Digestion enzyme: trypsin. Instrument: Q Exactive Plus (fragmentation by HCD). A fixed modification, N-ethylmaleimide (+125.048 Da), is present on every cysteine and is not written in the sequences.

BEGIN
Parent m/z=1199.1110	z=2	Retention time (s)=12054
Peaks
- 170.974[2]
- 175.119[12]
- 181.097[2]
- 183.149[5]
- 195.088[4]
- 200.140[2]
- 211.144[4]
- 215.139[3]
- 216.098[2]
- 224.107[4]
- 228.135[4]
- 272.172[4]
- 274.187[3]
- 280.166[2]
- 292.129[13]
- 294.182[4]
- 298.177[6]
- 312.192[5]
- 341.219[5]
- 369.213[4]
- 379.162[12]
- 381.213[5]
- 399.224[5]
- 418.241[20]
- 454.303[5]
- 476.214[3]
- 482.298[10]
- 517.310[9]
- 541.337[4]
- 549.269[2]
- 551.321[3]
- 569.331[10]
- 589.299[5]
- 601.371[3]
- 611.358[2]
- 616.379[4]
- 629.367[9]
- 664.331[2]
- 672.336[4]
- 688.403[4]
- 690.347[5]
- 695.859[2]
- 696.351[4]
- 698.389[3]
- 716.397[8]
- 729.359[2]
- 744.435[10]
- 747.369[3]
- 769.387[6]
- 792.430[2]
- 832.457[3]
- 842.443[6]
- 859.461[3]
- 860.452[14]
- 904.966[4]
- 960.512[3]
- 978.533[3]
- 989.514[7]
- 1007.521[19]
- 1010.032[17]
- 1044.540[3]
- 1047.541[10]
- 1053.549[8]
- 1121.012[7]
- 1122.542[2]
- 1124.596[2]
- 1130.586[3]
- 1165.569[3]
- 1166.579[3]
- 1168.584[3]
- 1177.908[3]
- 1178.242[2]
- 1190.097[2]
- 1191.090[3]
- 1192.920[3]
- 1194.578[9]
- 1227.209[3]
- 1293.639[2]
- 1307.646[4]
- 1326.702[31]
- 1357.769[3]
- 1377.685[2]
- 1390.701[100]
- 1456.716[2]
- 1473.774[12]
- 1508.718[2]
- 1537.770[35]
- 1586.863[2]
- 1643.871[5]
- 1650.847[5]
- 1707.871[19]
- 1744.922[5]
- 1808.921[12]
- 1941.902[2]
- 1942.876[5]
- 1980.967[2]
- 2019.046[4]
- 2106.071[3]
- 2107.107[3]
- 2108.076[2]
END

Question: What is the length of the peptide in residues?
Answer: Length: 22 residues.

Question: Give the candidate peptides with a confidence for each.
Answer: YQSPITGLFPVM[Oxidation]STDQVVGSVR
Assignment confidence: 99%
Other candidates: none in contention

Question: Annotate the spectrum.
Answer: 1390.701 [y13]; 1537.770 [y14]; 1326.702 [y13-CH4SO]; 418.241 [y4]; 1007.521 [b9]; 1707.871 [y16]; 1010.032 [y19++]; 860.452 [b8]; 292.129 [b2]; 175.119 [y1]; 1473.774 [y14-CH4SO]; 1808.921 [y17]; 379.162 [b3]; 1047.541 [y10]; 482.298 [internal-PITGL]; 744.435 [y7]; 1194.578 [y11]; 629.367 [internal-PITGLF]; 517.310 [y5]; 1053.549 [y20++]; 989.514 [b9-H2O]; 769.387 [y14++]; 842.443 [b8-H2O]; 298.177 [internal-SPI]; 1643.871 [y16-CH4SO]; 1650.847 [y15]; 1744.922 [y17-CH4SO]; 690.347 [b6]; 183.149 [internal-PI-CO]; 589.299 [b5]; 399.224 [internal-SPIT]; 312.192 [internal-PIT]; 904.966 [y17++]; 2019.046 [y19]; 211.144 [internal-PI]; 228.135 [internal-QV]; 616.379 [y6]; 294.182 [internal-PIT-H2O]; 369.213 [internal-PITG]; 672.336 [b6-H2O]; 747.369 [b7]; 274.187 [y2]; 476.214 [b4]; 960.512 [y9]; 2106.071 [y20]; 215.139 [internal-IT]; 859.461 [y8]; 1130.586 [y11-CH4SO]; 832.457 [a8]; 1044.540 [y20-H2O++]; 695.859 [y13++]; 1190.097 [prec-H2O++]; 200.140 [internal-QV-CO]; 216.098 [internal-QS]; 1586.863 [y15-CH4SO]; 729.359 [b7-H2O]; 280.166 [internal-SPI-H2O]; 1293.639 [y12]

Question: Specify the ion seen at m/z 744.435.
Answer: The peak at m/z 744.435 is the ion y7, which here means the last 7 residues (QVVGSVR), charge 1+.

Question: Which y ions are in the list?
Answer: y1, y2, y4, y5, y6, y7, y8, y9, y10, y11, y12, y13, y14, y15, y16, y17, y19 and y20.

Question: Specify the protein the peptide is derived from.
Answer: Probable phosphorylase b kinase regulatory subunit beta (CG8475, Q9VLS1), residues 65 to 86 (not unique: other genes encoding it, 1).

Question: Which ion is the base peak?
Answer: At m/z 1390.701: y13, corresponding to the last 13 residues (PVMSTDQVVGSVR), charge 1+.